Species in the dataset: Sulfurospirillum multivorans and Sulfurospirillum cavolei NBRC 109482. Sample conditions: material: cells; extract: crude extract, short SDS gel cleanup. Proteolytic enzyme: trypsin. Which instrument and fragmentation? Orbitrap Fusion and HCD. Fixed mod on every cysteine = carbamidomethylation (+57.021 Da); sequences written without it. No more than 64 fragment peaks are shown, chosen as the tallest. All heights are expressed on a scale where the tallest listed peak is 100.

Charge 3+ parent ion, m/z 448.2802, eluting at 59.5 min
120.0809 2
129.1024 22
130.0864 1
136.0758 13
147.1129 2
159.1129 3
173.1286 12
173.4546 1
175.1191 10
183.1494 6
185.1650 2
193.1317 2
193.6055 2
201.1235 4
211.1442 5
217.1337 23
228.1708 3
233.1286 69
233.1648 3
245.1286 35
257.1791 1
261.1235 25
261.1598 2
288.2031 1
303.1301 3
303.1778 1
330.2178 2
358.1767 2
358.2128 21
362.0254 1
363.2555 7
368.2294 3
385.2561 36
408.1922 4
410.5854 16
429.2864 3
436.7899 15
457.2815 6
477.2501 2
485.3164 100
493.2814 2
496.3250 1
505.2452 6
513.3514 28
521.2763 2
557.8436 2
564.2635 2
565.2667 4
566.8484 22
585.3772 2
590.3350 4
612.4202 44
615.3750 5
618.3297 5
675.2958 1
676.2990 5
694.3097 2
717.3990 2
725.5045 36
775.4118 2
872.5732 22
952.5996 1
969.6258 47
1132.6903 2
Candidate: IPYPFIVKPLR
Probability correct: 0.99
PTMs: none | Formula: C68H107N15O13 | Precursor error: +1.1 ppm | Matched intensity: 89% | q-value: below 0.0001 | From protein: D-alanine--D-alanine ligase (ddl, A0AA86DY36) | Protein positions: 159-169 | Measured neutral mass: 1341.819 Da | Residues the ladder does not order: none
Peak identities: Imm-F at 120.0809, Imm-Y at 136.0758, y1 at 175.1191, a2 at 183.1494, y3²⁺ at 193.1317, b2 at 211.1442, internal PF-CO at 217.1337, internal VK at 228.1708, internal PY-CO at 233.1286, internal FI-CO at 233.1648, internal PF at 245.1286, y4²⁺ at 257.1791, internal PY at 261.1235, internal FI at 261.1598, y2 at 288.2031, internal PYP at 358.1767, internal PFI at 358.2128, y6²⁺ at 363.2555, y3-NH3 at 368.2294, y3 at 385.2561, internal YPF at 408.1922, y10³⁺ at 410.5854, y7²⁺ at 436.7899, internal PFIV at 457.2815, y8²⁺ at 485.3164, y4-NH3 at 496.3250, internal PYPF at 505.2452, y4 at 513.3514, internal YPFI at 521.2763, y9²⁺ at 566.8484, internal PFIVK at 585.3772, a5 at 590.3350, y5 at 612.4202, y10²⁺ at 615.3750, b5 at 618.3297, internal PYPFIV at 717.3990, y6 at 725.5045, y7 at 872.5732, y8-NH3 at 952.5996, y8 at 969.6258, y9 at 1132.6903